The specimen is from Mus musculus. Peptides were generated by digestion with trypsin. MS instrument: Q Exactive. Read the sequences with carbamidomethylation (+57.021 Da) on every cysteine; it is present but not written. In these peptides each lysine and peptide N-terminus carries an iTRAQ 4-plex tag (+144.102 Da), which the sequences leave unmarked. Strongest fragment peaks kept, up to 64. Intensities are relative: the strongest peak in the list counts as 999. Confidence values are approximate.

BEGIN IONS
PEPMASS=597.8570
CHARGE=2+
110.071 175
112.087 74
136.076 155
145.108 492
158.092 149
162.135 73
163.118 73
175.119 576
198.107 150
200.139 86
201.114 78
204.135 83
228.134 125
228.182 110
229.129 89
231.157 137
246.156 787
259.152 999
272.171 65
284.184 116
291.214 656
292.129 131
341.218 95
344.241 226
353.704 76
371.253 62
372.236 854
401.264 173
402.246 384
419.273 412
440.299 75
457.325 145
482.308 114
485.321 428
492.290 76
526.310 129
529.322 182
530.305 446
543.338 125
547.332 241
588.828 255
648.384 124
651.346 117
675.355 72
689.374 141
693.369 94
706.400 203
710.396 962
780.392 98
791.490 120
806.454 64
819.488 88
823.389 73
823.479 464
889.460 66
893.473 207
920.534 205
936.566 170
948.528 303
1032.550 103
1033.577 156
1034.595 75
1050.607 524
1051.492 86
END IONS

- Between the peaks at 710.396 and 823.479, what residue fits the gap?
  Gap 113.083: leucine or isoleucine (L/I), residue mass 113.084.

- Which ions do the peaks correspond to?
  imm(Y) = 136.076, tag ion = 145.108, a1 = 231.157, b1 = 259.152, y1 = 291.214, YQ internal = 292.129, a2 = 344.241, b2 = 372.236, y2-H2O = 401.264, y2-NH3 = 402.246, y2 = 419.273, a3 = 457.325, b3 = 485.321, y3-H2O = 529.322, y3-NH3 = 530.305, y3 = 547.332, b4 = 648.384, y4-NH3 = 693.369, y4 = 710.396, y5-NH3 = 806.454, y5 = 823.479, y6 = 936.566

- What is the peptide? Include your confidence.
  {"NIIYQQK": "99%"}

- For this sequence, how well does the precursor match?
  m/z (calc) = 597.8579; error = -1.5 ppm.

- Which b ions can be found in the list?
  b1, b2, b3 and b4.

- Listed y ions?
  y1, y2, y3, y4, y5 and y6.

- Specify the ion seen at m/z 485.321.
  The peak at m/z 485.321 comes from b3, that is, the first 3 residues (NII), charge 1+.